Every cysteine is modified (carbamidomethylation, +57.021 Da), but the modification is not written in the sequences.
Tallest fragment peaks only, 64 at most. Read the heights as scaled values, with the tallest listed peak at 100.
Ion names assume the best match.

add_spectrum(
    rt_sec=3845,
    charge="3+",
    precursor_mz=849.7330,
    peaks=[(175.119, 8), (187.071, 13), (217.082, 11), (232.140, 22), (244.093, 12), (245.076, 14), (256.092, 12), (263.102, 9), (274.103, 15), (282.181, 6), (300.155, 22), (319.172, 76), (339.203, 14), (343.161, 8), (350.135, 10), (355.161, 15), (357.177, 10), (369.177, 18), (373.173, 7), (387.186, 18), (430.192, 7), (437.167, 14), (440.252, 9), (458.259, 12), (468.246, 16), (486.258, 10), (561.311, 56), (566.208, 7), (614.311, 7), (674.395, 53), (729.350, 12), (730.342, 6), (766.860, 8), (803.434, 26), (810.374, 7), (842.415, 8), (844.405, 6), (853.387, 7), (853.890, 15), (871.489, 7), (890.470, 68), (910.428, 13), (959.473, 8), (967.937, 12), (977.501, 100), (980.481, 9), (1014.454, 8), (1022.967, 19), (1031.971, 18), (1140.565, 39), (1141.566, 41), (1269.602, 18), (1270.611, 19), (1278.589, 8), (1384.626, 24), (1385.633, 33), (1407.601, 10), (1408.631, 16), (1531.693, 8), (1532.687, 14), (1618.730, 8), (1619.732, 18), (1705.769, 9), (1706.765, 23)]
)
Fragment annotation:
175.119 → y1
232.140 → y2
319.172 → y3
561.311 → y4
674.395 → y5
803.434 → y6
890.470 → y7
977.501 → y8
1140.565 → y9
1269.602 → y10
1384.626 → y11
1531.693 → y12
1618.730 → y13
1705.769 → y14
853.387 → y14^2+
300.155 → b3
387.186 → b4
486.258 → b5
614.311 → b6
729.350 → b7
842.415 → b8
1278.589 → b12
1022.967 → y17-NH3^2+
369.177 → b4-H2O
468.246 → b5-H2O
458.259 → a5
187.071 → internal GE
217.082 → internal ES
244.093 → internal QD
245.076 → internal DE
256.092 → internal GES-H2O
263.102 → internal FD
274.103 → internal GES
343.161 → internal VQD
350.135 → internal SFD
357.177 → internal QDL
373.173 → internal GESV
430.192 → internal SVQD
437.167 → internal SSFD
1141.566 → y9 isotope
1270.611 → y10 isotope
1385.633 → y11 isotope
1532.687 → y12 isotope
Peptide matches:
#1 LGESVQDLSSFDEYSSELK[+114.0429]SGR [0.99]
Molecular formula: C107H167N29O43
Monoisotopic mass: 2546.1773 Da
Precursor error: -0.0 ppm
Bond coverage: 19 of 21
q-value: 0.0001
Protein: V-type proton ATPase subunit H (Atp6v1h, Q8BVE3)

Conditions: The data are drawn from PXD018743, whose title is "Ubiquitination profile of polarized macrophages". This sample is of Mus musculus origin. Sample details: material: macrophages; treatment: vehicle (PBS); extract: K-ε-GG ubiquitin remnant peptide enrichment. Peptides were generated by digestion with trypsin. Data were collected with HCD fragmentation on Q Exactive.